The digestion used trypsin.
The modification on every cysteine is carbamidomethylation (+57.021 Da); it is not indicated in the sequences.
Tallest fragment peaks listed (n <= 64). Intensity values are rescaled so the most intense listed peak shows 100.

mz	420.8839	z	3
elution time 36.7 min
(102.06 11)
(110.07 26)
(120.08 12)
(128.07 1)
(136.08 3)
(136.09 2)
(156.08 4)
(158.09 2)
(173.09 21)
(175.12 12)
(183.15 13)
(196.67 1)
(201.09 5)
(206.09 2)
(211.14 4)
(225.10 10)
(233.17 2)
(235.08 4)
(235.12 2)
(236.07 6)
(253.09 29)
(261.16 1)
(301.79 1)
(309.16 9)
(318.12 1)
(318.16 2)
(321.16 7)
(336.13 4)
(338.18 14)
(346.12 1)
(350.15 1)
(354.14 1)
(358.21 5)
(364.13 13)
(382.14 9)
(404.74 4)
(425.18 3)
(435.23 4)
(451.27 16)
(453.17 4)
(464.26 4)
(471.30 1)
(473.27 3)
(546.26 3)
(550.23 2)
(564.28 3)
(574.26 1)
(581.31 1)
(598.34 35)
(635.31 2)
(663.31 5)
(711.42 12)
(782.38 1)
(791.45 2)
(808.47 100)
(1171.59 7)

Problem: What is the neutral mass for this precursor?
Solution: The expression (m/z − 1.00728) × 3 evaluates to 1259.630 Da.

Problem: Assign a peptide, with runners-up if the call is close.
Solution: AEDHPIFIYR
Assignment confidence: 0.99

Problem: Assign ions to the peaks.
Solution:
y1: 175.12
y2: 338.18
y3: 451.27
y4: 598.34
y5: 711.42
y6: 808.47
y6++: 404.74
y7++: 473.27
b2: 201.09
b4: 453.17
b5: 550.23
b6: 663.31
y1-NH3: 158.09
y2-NH3: 321.16
y4-NH3: 581.31
y6-NH3: 791.45
y9-H2O: 1171.59
a2: 173.09
a4: 425.18
a6: 635.31
int PI-CO: 183.15
int PI: 211.14
int DH-CO: 225.10
int IF-CO: 233.17
int HP: 235.12
int DH: 253.09
int IF: 261.16
int DHP: 350.15
int PIF: 358.21
int EDH-H2O: 364.13
int EDH: 382.14
int PIFI: 471.30
Imm-E: 102.06
Imm-H: 110.07
Imm-F: 120.08
Imm-Y: 136.08

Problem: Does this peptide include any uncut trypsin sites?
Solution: None present.